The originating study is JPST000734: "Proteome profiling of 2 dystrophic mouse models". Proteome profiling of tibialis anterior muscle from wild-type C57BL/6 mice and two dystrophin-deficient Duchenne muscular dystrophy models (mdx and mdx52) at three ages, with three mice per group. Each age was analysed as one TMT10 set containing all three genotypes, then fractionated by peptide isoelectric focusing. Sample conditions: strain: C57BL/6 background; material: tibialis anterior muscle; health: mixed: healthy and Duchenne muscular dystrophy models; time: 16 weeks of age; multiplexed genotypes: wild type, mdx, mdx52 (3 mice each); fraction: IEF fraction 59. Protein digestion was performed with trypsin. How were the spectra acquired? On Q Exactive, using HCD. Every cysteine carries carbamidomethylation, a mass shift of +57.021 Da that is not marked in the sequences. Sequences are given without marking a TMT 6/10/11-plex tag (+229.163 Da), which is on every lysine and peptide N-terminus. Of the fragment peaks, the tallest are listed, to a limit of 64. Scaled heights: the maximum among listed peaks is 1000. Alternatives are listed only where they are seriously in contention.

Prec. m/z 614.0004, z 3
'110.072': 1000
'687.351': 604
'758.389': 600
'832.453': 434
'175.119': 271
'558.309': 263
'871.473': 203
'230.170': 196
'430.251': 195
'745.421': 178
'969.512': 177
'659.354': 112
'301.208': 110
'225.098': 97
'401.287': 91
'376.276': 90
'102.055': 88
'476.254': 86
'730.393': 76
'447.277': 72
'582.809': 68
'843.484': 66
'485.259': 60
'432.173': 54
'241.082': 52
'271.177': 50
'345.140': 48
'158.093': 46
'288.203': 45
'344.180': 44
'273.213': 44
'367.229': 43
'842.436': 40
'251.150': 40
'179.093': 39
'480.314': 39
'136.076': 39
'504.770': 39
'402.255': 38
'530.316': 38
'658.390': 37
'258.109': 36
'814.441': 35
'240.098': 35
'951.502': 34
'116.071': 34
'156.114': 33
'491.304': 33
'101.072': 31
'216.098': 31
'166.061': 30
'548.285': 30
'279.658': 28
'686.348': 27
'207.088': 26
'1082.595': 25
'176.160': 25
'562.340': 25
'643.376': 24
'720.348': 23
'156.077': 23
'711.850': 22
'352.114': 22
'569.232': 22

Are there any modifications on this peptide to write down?
No, none to report.

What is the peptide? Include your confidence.
AEQEAIHSSQEIIR (0.99)

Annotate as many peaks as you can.
110.072 [Imm-H], 687.351 [b4], 758.389 [b5], 832.453 [y7], 175.119 [y1], 558.309 [b3], 871.473 [b6], 230.170 [cleaved tag], 430.251 [b2], 745.421 [y6], 969.512 [y8], 659.354 [a4], 301.208 [b1], 225.098 [internal-HS], 401.287 [y3], 102.055 [Imm-E], 476.254 [y8-H2O++], 730.393 [a5], 485.259 [y8++], 432.173 [internal-SSQE], 271.177 [y2-NH3], 345.140 [internal-SQE], 158.093 [y1-NH3], 288.203 [y2], 273.213 [a1], 251.150 [internal-IH], 504.770 [b7++], 402.255 [a2], 530.316 [a3], 658.390 [y5], 258.109 [internal-EQ], 814.441 [y7-H2O], 240.098 [internal-EQ-H2O], 951.502 [y8-H2O], 101.072 [Imm-Q], 216.098 [internal-SQ], 548.285 [b8++], 207.088 [internal-HS-H2O], 1082.595 [y9], 720.348 [b11++]

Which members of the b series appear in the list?
b1, b2, b3, b4, b5, b6, b7, b8 and b11.